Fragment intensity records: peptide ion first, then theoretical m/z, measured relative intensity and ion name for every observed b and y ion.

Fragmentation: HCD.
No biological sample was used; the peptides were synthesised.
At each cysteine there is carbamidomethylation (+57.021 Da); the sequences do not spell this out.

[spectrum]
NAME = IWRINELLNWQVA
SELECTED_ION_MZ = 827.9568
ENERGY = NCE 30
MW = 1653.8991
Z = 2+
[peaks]
1152.65 999 <b9+>
159.09 899 <imm W>
1038.61 649 <b8+>
925.53 440 <b7+>
669.87 340 <b10++>
812.44 310 <b6+>
1338.73 280 <b10+>
189.12 180 <y2+>
1466.79 150 <b11+>
456.27 140 <b3+>
576.83 120 <b9++>
317.18 90 <y3+>
463.27 80 <b7++>
683.40 80 <b5+>
783.43 80 <b12++>
519.81 70 <b8++>
569.36 60 <b4+>
733.90 60 <b11++>
678.38 40 <y11++>
406.72 30 <b6++>
503.26 30 <y4+>
617.30 30 <y5+>

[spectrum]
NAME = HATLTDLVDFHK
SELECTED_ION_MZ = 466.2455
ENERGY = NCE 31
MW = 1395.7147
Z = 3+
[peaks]
639.31 999 <b6+>
546.27 709 <y4+>
645.34 569 <y5+>
209.10 509 <b2+>
284.17 360 <y2+>
431.24 330 <y3+>
423.24 310 <b4+>
310.15 280 <b3+>
752.39 180 <b7+>
758.42 120 <y6+>
873.45 100 <y7+>
323.17 80 <y5++>
147.11 70 <y1+>
524.28 70 <b5+>
379.71 50 <y6++>
262.64 30 <b5++>
974.49 30 <y8+>
216.12 20 <y3++>
273.64 20 <y4++>
437.23 20 <y7++>
544.29 10 <y9++>
966.49 10 <b9+>

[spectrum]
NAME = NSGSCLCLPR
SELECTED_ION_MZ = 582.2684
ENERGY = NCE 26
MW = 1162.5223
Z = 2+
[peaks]
962.45 999 <y8+>
272.17 789 <y2+>
545.29 619 <y4+>
202.08 609 <b2+>
818.40 559 <y6+>
658.37 490 <y5+>
905.43 410 <y7+>
385.26 330 <y3+>
525.25 270 <y9++>
259.10 130 <b3+>
346.14 130 <b4+>
175.12 100 <y1+>
409.70 50 <y6++>
481.73 50 <y8++>
1049.49 50 <y9+>
453.22 40 <y7++>

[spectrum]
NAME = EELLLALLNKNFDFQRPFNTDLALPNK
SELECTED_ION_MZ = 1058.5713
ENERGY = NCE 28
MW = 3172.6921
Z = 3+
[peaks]
358.21 999 <y3+>
372.18 260 <b3+>
1288.68 240 <y22++>
1408.75 240 <b24++>
669.38 200 <b6+>
1196.62 200 <y20++>
1140.08 180 <y19++>
1253.17 180 <y21++>
485.26 160 <b4+>
830.95 160 <b14++>
782.47 140 <b7+>
259.09 120 <b2+>
1345.23 120 <y23++>
471.29 100 <y4+>
598.34 100 <b5+>
655.41 100 <y6+>
1260.15 100 <b21++>
1019.01 80 <y17++>
1352.21 80 <b23++>
1513.81 60 <y13+>
147.11 40 <y1+>
261.16 40 <y2+>
895.55 40 <b8+>
961.99 40 <y16++>
1083.06 40 <y18++>
1401.77 40 <y24++>
1922.98 40 <y16+>
542.33 20 <y5+>
1229.65 20 <y11+>

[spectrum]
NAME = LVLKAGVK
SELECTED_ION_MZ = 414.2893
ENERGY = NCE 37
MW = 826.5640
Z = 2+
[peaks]
615.42 999 <y6+>
374.24 899 <y4+>
502.33 519 <y5+>
213.16 360 <b2+>
303.20 330 <y3+>
147.11 310 <y1+>
714.49 290 <y7+>
246.18 80 <y2+>
357.75 70 <y7++>
308.21 60 <y6++>
582.40 30 <b6+>

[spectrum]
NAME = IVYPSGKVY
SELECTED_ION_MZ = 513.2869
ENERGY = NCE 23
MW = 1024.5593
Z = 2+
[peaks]
650.35 999 <y6+>
407.21 989 <y7++>
813.41 919 <y7+>
213.16 669 <b2+>
376.22 230 <b3+>
325.68 140 <y6++>
182.08 80 <y1+>
844.49 70 <b8+>
553.30 60 <y5+>
912.48 60 <y8+>
466.27 20 <y4+>
745.42 20 <b7+>
281.15 10 <y2+>
422.75 10 <b8++>

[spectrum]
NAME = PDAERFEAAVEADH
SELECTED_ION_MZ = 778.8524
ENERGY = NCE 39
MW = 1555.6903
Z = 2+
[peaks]
156.08 999 <y1+>
271.10 270 <y2+>
987.45 130 <b9+>
342.14 110 <y3+>
1401.63 100 <b13+>
1215.56 90 <b11+>
458.71 80 <b8++>
213.09 70 <b2+>
845.38 70 <b7+>
284.12 60 <b3+>
916.42 60 <b8+>
494.23 50 <b9++>
569.27 50 <b5+>
413.17 40 <b4+>
423.19 40 <b7++>
471.18 40 <y4+>
988.44 40 <y9+>
1086.52 40 <b10+>
570.25 20 <y5+>
1286.60 20 <b12+>
494.72 10 <y9++>

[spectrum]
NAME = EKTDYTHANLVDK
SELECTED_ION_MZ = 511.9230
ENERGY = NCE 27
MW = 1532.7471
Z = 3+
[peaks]
638.81 999 <y11++>
530.77 190 <y9++>
659.37 180 <y6+>
588.29 160 <y10++>
262.14 150 <y2+>
398.72 140 <y7++>
147.11 130 <y1+>
449.24 80 <y8++>
796.43 80 <y7+>
694.33 60 <b12++>
258.14 40 <b2+>
587.28 40 <b10++>
361.21 30 <y3+>
438.20 30 <b7++>
636.81 20 <b11++>
702.86 20 <y12++>
897.48 20 <y8+>
1060.54 10 <y9+>

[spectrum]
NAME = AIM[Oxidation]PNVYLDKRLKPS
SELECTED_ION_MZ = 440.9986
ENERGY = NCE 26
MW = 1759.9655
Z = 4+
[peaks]
364.74 999 <y6++>
560.33 819 <y9++>
526.29 699 <y13+++>
478.80 619 <y8++>
332.16 440 <b3+>
477.28 440 <y12+++>
203.10 300 <y2+>
185.13 270 <b2+>
373.89 140 <y9+++>
543.26 140 <b5+>
715.41 140 <y12++>
609.86 130 <y10++>
422.26 110 <y7++>
642.33 100 <b6+>
520.30 90 <b13+++>
666.89 90 <y11++>
243.50 70 <y6+++>
406.91 40 <y10+++>
563.98 30 <y14+++>
319.53 20 <y8+++>
429.22 20 <b4+>
843.50 20 <y7+>
728.48 10 <y6+>

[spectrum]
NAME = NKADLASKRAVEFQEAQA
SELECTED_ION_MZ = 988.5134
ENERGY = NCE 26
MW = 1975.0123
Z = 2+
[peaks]
943.99 999 <b17++>
879.96 699 <b16++>
844.44 529 <b15++>
779.92 210 <b14++>
429.21 160 <b4+>
867.44 130 <y16++>
1154.66 130 <b11+>
1283.71 120 <b12+>
1148.57 90 <y10+>
218.11 80 <y2+>
613.33 80 <b6+>
243.15 70 <b2+>
542.29 60 <b5+>
546.25 60 <y5+>
693.32 60 <y6+>
1430.78 60 <b13+>
1547.82 60 <y14+>
314.18 50 <b3+>
828.46 50 <b8+>
1363.70 50 <y12+>
700.36 40 <b7+>
931.49 40 <y17++>
1434.73 40 <y13+>
1758.91 40 <b16+>
289.15 30 <y3+>
715.89 30 <b13++>
774.41 30 <y14++>
822.36 30 <y7+>
831.93 30 <y15++>
984.56 30 <b9+>
1276.66 30 <y11+>
1558.83 30 <b14+>
418.19 20 <y4+>

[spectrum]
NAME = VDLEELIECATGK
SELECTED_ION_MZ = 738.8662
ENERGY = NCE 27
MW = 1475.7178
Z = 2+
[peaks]
778.38 999 <y7+>
665.29 929 <y6+>
1020.50 749 <y9+>
891.46 669 <y8+>
1149.55 430 <y10+>
536.25 360 <y5+>
328.19 310 <b3+>
699.36 310 <b6+>
215.10 280 <b2+>
586.27 260 <b5+>
457.23 240 <b4+>
204.13 210 <y2+>
305.18 200 <y3+>
1262.63 150 <y11+>
376.22 120 <y4+>
1377.66 110 <y12+>
631.82 100 <y11++>
812.44 90 <b7+>
941.48 40 <b8+>
147.11 30 <y1+>
510.76 20 <y9++>
575.28 20 <y10++>